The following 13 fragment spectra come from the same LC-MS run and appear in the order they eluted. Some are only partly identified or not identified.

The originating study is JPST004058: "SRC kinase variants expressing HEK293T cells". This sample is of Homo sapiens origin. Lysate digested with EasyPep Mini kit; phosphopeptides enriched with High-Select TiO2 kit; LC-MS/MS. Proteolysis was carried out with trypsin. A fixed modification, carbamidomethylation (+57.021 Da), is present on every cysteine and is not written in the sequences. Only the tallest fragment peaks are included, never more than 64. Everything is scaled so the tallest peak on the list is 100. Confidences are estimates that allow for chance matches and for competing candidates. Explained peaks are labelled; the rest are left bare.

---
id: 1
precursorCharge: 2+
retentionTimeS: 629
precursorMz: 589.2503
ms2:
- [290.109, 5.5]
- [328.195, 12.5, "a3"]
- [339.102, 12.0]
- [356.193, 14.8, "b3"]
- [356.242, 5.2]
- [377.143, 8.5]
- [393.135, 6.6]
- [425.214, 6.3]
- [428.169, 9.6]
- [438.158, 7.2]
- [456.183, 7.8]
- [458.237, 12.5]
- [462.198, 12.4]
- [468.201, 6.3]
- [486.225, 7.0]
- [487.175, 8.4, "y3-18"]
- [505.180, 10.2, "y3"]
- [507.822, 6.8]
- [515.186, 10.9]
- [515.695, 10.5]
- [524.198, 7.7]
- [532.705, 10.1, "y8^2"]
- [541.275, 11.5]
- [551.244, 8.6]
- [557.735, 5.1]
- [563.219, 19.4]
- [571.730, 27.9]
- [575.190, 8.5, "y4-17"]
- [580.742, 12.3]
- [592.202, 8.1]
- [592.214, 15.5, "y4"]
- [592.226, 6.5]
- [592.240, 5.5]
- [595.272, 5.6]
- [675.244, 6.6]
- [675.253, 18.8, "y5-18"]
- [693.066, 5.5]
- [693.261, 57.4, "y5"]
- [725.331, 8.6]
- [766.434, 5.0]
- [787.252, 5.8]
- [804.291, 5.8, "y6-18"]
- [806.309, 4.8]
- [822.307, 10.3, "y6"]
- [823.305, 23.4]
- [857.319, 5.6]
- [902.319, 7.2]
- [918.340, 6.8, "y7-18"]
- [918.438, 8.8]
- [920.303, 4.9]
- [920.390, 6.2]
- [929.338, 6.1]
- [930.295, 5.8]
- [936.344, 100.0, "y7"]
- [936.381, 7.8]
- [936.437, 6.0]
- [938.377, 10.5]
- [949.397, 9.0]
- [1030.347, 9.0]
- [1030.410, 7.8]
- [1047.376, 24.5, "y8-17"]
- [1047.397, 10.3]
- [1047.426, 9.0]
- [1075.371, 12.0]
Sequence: LQNETSY[+79.9663]SR
Assignment confidence: 99%
Alternatives: none
Calculated mass: 1176.4812 Da
Explained intensity: 41%
From protein: DDB1- and CUL4-associated factor 12 (DCAF12, Q5T6F0)
Organism: Homo sapiens
Order not shown by the fragments: Y7-R9

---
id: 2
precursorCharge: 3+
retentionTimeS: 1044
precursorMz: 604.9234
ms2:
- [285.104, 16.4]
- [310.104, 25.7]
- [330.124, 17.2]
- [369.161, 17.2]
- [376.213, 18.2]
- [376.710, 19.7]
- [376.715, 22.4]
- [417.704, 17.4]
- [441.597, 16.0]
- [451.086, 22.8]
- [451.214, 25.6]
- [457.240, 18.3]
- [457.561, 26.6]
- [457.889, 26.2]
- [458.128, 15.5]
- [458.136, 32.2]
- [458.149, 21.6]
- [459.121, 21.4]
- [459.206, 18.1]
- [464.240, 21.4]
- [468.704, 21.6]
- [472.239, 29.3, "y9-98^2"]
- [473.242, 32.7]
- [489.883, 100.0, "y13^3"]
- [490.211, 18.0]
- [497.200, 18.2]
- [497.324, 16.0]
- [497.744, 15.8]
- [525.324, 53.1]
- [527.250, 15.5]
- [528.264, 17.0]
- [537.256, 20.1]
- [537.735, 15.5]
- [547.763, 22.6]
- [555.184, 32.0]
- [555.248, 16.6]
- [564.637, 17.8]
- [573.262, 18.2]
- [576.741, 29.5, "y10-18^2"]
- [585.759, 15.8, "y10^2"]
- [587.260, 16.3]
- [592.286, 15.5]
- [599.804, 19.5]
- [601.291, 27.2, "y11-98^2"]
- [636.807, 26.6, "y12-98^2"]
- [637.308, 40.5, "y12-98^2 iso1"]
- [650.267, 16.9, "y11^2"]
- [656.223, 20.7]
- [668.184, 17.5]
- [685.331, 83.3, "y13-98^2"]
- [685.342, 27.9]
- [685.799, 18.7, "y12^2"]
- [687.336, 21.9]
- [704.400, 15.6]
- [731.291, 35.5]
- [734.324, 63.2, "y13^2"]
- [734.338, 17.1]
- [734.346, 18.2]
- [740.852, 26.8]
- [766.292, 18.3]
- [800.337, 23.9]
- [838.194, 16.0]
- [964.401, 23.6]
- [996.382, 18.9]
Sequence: ESEPAEEVKQEADS[+79.9663]GK
Assignment confidence: 90%
Alternatives: none
Calculated mass: 1811.7462 Da
Explained intensity: 29%
From protein: DNA polymerase alpha catalytic subunit (POLA1, P09884)
Organism: Homo sapiens
Order not shown by the fragments: E1-E3, E7-K16

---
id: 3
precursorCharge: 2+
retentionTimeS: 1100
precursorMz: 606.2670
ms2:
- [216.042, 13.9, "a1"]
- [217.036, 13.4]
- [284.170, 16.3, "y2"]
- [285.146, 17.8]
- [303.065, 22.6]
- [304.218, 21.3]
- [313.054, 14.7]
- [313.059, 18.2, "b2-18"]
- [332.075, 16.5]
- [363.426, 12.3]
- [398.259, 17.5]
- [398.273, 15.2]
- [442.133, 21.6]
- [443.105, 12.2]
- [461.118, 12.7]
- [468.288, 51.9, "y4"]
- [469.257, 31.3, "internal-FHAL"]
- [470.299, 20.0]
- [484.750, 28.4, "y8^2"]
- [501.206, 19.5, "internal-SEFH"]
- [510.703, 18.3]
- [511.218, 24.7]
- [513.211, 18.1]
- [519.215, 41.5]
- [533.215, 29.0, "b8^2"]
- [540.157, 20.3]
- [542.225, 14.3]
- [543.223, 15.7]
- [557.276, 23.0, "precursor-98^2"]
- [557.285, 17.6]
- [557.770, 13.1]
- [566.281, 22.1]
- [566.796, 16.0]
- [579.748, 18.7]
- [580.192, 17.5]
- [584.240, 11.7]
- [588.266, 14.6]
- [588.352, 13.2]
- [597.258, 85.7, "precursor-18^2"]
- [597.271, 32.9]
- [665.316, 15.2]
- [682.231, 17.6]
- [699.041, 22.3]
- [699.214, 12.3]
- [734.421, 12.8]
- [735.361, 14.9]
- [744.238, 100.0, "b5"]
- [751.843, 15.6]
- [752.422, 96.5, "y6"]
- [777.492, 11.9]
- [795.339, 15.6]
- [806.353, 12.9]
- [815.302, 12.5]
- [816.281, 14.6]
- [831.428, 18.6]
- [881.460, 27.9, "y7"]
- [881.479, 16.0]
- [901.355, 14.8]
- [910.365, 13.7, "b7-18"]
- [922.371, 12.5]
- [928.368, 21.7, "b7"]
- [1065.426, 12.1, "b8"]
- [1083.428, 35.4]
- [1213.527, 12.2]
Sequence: Y[+79.9663]SEFHALHK
Assignment confidence: 99%
Alternatives: none
Calculated mass: 1210.5172 Da
Explained intensity: 41%
Order not shown by the fragments: F4-H5, A6-L7

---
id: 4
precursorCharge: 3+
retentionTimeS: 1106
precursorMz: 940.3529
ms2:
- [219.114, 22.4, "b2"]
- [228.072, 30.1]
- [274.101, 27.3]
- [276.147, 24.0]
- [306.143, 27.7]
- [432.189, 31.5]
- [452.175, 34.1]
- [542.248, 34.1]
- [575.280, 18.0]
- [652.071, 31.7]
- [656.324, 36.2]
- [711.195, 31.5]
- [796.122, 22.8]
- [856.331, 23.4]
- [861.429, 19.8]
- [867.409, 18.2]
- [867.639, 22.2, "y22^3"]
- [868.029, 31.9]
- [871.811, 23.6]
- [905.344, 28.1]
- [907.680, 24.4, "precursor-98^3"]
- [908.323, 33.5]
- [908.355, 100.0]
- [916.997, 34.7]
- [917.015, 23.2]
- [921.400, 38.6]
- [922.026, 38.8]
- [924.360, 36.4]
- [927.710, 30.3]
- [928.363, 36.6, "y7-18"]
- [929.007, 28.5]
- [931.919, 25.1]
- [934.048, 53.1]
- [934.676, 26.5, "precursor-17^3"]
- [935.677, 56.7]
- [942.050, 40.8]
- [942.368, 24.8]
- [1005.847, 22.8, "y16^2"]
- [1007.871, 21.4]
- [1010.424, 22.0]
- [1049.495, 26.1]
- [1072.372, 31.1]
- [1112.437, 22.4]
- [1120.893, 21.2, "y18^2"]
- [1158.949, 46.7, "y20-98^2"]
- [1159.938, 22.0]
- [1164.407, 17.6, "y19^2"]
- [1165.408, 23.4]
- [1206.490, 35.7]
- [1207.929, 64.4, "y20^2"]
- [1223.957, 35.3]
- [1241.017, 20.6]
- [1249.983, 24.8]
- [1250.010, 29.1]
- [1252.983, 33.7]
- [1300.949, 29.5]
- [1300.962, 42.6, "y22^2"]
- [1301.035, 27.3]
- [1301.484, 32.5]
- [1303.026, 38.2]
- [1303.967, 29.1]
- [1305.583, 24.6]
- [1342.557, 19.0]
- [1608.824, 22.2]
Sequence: AFGESSTESDEEEEEGCGHT[+79.9663]HCVR
Assignment confidence: 45%
Alternatives: AFGESSTES[+79.9663]DEEEEEGCGHTHCVR (prob. 15%); something unlisted (prob. 40%)
Too few site-determining ions to place the modification firmly.

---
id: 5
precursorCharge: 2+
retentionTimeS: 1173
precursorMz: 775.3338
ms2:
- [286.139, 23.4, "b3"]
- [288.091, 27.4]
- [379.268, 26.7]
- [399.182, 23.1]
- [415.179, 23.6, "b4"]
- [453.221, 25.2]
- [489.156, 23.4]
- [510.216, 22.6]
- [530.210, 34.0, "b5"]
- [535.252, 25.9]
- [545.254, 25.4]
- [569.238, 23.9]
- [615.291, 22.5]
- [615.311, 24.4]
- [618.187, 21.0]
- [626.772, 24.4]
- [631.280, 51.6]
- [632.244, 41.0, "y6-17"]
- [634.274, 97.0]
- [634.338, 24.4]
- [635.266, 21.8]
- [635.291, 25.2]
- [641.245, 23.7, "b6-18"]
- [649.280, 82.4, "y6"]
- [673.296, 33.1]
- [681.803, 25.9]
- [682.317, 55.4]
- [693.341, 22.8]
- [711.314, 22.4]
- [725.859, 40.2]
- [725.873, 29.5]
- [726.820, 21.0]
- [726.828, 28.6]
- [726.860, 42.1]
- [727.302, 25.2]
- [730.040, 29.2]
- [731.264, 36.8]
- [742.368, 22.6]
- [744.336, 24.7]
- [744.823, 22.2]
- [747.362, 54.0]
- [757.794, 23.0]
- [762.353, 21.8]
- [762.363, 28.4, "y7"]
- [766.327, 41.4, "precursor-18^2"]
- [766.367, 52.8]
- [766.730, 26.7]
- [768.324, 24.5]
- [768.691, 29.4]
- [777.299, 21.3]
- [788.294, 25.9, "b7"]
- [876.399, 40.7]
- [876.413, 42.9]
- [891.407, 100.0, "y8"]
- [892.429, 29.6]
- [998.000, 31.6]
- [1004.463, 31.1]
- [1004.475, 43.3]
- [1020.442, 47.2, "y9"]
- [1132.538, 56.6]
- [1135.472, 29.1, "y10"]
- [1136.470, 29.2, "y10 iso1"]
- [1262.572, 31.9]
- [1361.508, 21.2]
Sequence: LGDEDEEIDGDTNK
Assignment confidence: 90%
Alternatives: none
Calculated mass: 1548.6427 Da
Explained intensity: 25%
From protein: DNA polymerase alpha catalytic subunit (POLA1, P09884)
Organism: Homo sapiens
Order not shown by the fragments: L1-D3, D9-K14
Probably mixed in: SVTEQGAELSNEER, charge 2, m/z 774.86; its peaks: b5 545.25, y5 634.27, y6 747.36, y7 876.40, y9 1004.46

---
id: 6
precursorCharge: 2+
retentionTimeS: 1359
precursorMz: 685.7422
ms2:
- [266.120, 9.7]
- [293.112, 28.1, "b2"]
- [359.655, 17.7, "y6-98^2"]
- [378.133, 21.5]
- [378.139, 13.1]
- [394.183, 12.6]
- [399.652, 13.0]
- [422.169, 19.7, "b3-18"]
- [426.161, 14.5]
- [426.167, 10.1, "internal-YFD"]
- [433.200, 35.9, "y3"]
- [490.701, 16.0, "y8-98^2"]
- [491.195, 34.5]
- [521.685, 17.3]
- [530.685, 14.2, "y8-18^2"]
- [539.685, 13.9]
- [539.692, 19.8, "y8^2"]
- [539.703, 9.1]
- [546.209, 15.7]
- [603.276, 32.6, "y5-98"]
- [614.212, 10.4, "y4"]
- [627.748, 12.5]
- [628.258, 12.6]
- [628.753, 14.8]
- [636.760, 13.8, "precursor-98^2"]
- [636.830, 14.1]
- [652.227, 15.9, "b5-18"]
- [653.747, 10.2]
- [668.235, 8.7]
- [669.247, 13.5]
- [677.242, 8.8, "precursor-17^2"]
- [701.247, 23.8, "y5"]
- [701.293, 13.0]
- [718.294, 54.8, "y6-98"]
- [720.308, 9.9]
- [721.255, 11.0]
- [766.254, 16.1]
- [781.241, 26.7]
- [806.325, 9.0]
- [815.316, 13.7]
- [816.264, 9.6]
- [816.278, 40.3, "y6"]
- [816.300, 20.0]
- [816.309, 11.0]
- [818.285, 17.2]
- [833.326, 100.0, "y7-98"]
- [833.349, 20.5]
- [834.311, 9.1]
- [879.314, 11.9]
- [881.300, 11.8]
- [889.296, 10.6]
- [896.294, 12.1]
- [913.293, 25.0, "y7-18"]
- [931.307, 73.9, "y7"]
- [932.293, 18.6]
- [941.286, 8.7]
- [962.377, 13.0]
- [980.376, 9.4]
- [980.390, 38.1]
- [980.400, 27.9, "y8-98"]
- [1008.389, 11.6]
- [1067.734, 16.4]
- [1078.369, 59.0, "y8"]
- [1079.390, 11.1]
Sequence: EYFDDST[+79.9663]EER
Assignment confidence: 70%
Alternatives: EYFDDS[+79.9663]TEER (prob. 25%)
Too few site-determining ions to place the modification firmly.
From protein: Serum response factor-binding protein 1 (SRFBP1, Q8NEF9)
Organism: Homo sapiens

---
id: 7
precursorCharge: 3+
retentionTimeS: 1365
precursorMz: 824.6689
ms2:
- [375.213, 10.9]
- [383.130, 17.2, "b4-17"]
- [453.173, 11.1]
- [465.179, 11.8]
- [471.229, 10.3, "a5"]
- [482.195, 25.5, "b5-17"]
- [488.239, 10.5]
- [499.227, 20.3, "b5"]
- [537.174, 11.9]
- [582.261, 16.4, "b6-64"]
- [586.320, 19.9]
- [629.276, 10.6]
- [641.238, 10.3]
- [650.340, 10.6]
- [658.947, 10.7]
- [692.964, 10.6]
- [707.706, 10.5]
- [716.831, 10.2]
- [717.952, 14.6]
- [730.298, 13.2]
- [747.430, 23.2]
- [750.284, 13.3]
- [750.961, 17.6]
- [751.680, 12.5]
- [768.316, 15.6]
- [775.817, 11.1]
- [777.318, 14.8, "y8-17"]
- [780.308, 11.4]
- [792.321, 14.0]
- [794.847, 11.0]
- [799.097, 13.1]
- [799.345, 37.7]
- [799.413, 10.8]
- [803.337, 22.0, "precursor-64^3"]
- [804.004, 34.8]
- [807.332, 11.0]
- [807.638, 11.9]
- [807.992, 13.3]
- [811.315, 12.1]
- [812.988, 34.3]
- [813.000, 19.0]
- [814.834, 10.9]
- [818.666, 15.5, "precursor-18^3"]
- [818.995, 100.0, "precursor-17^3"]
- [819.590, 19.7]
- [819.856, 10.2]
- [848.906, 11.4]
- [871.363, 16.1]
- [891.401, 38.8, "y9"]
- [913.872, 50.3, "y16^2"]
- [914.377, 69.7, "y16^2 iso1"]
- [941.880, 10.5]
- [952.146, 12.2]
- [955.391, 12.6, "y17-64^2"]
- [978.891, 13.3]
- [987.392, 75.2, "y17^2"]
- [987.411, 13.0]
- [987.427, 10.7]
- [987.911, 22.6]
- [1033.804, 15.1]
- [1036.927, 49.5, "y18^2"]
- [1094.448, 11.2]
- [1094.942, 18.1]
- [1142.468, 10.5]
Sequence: GNNNVM[+15.9949]SNYEAY[+79.9663]KPSTGAMGDR
Assignment confidence: 30%
Alternatives: GNNNVM[+15.9949]SNY[+79.9663]EAYKPSTGAMGDR (prob. 30%); something unlisted (prob. 40%)
Too few site-determining ions to place the modification firmly.

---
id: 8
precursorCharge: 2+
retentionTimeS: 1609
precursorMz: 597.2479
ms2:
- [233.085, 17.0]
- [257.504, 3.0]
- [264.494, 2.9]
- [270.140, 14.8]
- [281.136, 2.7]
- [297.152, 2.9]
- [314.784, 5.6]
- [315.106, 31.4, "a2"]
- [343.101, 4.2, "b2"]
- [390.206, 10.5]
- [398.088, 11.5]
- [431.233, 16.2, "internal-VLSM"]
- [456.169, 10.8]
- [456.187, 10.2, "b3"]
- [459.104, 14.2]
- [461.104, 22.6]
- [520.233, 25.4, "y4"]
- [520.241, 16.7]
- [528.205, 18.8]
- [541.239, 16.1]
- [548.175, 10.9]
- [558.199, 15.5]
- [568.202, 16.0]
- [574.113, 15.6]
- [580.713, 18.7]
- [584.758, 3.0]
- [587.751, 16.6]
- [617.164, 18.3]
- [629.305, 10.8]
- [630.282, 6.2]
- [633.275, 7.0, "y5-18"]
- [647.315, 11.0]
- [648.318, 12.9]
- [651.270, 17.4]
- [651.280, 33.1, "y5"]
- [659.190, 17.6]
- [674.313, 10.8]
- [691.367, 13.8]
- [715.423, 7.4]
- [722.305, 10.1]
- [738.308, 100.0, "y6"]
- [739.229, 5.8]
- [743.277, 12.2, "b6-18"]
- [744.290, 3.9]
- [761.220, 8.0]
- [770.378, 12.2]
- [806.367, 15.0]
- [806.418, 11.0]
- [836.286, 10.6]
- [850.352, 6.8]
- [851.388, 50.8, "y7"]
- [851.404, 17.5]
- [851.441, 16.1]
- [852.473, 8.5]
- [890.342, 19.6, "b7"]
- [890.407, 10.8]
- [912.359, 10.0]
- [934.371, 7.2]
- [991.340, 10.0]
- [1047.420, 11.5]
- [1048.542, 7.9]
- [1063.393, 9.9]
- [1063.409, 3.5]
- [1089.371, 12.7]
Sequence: Y[+79.9663]VLSMSEER
Assignment confidence: 99%
Alternatives: none
Calculated mass: 1192.4835 Da
Explained intensity: 34%
From protein: Probable ATP-dependent RNA helicase DDX41 (DDX41, Q9UJV9)
Organism: Homo sapiens
Order not shown by the fragments: Y1-V2, S6-E7, E8-R9

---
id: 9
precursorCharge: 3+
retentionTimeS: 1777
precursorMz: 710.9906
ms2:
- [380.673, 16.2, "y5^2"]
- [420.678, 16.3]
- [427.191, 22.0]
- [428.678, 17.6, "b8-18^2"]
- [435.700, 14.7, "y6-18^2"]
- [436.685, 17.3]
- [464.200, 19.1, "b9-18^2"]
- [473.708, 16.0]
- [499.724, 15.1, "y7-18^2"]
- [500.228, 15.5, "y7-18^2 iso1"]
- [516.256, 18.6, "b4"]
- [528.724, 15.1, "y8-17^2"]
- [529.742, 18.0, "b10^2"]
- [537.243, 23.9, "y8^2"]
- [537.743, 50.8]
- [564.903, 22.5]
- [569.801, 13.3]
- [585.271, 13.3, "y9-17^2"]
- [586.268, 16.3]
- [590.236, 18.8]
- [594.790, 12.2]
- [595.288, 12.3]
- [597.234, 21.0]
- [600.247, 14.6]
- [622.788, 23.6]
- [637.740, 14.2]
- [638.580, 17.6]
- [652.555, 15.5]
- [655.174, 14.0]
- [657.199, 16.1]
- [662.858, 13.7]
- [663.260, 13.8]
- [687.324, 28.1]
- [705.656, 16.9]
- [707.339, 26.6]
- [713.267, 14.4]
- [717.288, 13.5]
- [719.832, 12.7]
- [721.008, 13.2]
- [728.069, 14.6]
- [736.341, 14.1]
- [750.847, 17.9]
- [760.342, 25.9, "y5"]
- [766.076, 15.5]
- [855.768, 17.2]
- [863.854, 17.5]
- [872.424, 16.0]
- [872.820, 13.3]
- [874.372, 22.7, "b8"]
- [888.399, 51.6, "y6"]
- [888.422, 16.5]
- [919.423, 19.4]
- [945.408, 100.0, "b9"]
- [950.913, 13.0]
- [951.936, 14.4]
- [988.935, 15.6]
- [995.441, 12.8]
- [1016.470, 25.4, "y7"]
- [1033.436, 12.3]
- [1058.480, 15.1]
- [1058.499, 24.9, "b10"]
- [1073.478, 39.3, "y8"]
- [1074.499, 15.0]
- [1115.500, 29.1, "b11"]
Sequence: RPFDGEDGALGQQQY[+79.9663]LTR
Assignment confidence: 90%
Alternatives: none
Calculated mass: 2129.9531 Da
Explained intensity: 40%
From protein: Chromodomain-helicase-DNA-binding protein 9 (CHD9, Q3L8U1)
Organism: Homo sapiens
Order not shown by the fragments: R1-D4, G5-G8, Q14-R18

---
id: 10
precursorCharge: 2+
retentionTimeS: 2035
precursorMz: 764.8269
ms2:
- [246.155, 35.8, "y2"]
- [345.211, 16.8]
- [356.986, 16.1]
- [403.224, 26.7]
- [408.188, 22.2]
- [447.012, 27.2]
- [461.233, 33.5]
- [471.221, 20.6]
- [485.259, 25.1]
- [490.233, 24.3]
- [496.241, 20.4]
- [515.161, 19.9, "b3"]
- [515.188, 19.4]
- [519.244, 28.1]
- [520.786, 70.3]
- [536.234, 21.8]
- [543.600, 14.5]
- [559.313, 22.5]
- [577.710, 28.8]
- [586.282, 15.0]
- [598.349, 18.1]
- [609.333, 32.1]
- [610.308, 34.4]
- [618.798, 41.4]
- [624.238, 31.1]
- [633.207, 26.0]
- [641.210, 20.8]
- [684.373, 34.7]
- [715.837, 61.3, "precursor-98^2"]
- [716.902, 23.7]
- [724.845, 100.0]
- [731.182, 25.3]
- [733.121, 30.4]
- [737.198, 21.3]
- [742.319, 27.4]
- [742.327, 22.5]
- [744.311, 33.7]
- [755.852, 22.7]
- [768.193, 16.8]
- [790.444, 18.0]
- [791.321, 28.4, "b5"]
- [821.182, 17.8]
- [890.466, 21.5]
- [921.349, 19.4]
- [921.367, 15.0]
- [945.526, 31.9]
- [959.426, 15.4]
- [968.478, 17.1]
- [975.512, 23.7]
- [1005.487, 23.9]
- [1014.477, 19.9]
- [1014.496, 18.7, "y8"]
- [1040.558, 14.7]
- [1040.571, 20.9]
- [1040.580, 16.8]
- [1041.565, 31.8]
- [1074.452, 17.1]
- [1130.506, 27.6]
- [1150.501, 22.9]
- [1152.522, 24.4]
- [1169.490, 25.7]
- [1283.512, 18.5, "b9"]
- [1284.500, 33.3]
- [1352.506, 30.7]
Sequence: RY[+79.9663]DYLEFTDAR
Assignment confidence: 85%
Alternatives: something unlisted (prob. 15%)
Calculated mass: 1527.6395 Da
Explained intensity: 11%
From protein: Zinc finger ZZ-type and EF-hand domain-containing protein 1 (ZZEF1, O43149)
Organism: Homo sapiens
Order not shown by the fragments: R1-D3, Y4-L5, E6-D9, A10-R11

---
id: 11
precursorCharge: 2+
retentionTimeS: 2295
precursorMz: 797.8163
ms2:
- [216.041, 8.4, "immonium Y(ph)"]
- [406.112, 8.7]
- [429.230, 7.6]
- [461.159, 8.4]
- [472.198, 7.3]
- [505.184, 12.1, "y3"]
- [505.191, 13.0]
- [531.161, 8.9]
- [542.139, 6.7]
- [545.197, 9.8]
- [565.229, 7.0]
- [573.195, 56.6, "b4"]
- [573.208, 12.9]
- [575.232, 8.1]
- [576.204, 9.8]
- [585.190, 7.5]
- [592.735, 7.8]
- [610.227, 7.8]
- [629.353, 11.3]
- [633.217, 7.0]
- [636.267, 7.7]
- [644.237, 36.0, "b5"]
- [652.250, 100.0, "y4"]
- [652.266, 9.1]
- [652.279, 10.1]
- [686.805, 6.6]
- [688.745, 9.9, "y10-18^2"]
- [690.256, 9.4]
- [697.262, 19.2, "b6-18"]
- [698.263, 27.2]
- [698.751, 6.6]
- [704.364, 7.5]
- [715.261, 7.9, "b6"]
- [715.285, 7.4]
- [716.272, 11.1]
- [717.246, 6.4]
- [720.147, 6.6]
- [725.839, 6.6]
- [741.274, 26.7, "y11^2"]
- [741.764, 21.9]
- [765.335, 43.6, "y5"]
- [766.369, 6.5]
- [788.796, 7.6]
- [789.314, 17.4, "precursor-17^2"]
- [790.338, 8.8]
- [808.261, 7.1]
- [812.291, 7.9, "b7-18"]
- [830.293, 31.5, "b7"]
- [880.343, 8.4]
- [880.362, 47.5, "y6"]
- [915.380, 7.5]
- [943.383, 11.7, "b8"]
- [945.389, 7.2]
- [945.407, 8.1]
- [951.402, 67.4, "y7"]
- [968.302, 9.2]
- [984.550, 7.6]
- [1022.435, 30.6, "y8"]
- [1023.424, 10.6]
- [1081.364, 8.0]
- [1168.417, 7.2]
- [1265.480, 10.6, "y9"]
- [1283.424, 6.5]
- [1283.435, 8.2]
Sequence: ISEY[+79.9663]AADIFY[+79.9663]SR
Assignment confidence: 99%
Alternatives: none
Calculated mass: 1593.6154 Da
Explained intensity: 57%
From protein: Ubiquitin carboxyl-terminal hydrolase 48 (USP48, Q86UV5)
Organism: Homo sapiens
Order not shown by the fragments: S2-E3, Y10-R12

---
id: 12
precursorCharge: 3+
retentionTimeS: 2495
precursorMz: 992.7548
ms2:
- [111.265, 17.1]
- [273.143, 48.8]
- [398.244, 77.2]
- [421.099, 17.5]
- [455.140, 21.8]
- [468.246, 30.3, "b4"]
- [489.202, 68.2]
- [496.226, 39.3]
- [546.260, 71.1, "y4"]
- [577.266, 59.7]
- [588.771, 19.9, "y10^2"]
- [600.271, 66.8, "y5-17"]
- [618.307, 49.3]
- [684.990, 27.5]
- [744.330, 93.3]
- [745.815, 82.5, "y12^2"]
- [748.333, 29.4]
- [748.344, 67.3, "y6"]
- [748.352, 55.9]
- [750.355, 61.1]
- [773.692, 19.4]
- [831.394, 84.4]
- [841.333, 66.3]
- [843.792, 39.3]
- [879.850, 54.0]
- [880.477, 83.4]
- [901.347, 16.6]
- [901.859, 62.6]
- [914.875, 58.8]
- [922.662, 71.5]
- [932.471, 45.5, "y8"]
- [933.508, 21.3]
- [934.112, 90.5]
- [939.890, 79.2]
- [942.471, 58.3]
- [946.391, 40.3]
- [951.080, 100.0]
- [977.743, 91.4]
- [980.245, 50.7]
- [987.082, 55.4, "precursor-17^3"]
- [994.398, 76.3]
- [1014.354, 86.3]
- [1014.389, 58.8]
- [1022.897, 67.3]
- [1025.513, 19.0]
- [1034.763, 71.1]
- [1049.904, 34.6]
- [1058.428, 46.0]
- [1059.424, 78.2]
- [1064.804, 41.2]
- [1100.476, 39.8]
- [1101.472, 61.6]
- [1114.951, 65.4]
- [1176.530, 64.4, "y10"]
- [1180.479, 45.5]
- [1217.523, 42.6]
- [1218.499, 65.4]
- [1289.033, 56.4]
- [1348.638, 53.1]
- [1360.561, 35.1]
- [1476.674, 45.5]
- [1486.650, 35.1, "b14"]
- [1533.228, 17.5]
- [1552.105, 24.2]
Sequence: QEPLGSDSEGVNCLAY[+79.9663]DEAIMAQQDR
Assignment confidence: 55%
Alternatives: something unlisted (prob. 45%)

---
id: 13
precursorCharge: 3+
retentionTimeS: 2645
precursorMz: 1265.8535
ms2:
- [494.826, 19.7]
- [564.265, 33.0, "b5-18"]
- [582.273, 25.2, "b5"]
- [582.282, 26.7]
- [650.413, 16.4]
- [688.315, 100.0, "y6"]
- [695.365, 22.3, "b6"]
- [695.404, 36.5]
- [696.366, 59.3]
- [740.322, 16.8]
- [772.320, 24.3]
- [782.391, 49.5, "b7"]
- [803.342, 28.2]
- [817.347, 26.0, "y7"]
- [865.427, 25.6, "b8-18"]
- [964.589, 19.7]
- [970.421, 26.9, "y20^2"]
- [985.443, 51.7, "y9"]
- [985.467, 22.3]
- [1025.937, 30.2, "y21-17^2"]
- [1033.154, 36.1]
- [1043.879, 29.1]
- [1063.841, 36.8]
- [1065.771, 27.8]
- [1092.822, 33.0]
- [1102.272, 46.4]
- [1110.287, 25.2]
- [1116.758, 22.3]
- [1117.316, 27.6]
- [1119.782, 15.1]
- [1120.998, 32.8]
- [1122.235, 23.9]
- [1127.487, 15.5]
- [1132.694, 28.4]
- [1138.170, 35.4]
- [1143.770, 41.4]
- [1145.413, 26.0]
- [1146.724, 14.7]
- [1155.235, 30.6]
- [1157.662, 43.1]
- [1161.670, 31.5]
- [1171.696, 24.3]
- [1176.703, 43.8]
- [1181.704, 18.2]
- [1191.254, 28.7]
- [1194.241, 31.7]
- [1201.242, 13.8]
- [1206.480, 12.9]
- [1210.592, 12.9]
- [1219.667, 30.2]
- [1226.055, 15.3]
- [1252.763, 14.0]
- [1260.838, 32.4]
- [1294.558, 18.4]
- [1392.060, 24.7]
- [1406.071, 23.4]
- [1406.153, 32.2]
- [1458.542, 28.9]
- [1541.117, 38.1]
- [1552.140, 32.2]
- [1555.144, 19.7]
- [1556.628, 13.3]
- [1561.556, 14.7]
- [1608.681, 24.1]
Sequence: [-17.0265]-QLEDILSTY[+79.9663]CVDNNQGGPGEDGAQGEPAEPEDAEK
Assignment confidence: 55%
Alternatives: something unlisted (prob. 45%)